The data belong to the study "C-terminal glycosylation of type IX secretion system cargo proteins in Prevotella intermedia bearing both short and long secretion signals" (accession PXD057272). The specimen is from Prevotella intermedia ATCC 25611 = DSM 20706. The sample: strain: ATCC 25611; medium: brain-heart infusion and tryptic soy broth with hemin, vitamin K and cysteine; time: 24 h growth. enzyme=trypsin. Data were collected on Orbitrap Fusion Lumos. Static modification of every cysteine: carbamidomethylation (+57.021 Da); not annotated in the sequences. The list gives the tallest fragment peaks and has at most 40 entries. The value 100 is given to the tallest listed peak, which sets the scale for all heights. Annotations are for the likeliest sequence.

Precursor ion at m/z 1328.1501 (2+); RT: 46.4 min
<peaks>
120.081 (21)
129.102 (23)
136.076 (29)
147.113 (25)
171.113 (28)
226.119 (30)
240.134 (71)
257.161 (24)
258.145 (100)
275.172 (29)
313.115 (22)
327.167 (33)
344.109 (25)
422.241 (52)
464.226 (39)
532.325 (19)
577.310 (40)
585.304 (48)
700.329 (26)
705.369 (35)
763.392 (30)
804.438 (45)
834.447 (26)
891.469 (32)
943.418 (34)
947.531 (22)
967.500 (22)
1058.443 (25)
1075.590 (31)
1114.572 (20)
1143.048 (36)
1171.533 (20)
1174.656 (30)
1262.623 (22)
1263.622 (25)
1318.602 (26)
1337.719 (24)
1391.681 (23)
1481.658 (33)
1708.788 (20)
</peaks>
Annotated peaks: 147.11 -> y1; 275.17 -> y2; 422.24 -> y3; 585.30 -> y4; 700.33 -> y5; 943.42 -> y7; 1058.44 -> y8; 1171.53 -> y9; 1318.60 -> y10; 1481.66 -> y11; 1708.79 -> y13; 1143.05 -> y18++; 171.11 -> b2; 258.15 -> b3; 834.45 -> b8; 947.53 -> b9; 1075.59 -> b10; 1174.66 -> b11; 1337.72 -> b12; 129.10 -> y1-H2O; 257.16 -> y2-H2O; 240.13 -> b3-H2O; 226.12 -> int. PQ; 327.17 -> int. PQT; 464.23 -> int. PQTH; 577.31 -> int. PQTHI; 705.37 -> int. PQTHIQ; 120.08 -> immonium F; 136.08 -> immonium Y
Likeliest peptide: VASIPQTHIQVYFIDNEDYFQK (90%)
Modifications: none
Chemical formula: C123H179N29O37
Theoretical neutral mass: 2654.3017 Da
Backbone bonds with an ion: 16 of 21
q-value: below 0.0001
Precursor neutral mass: 2654.286 Da
Order taken from the database: V1-A2, P5-H8, N16-E17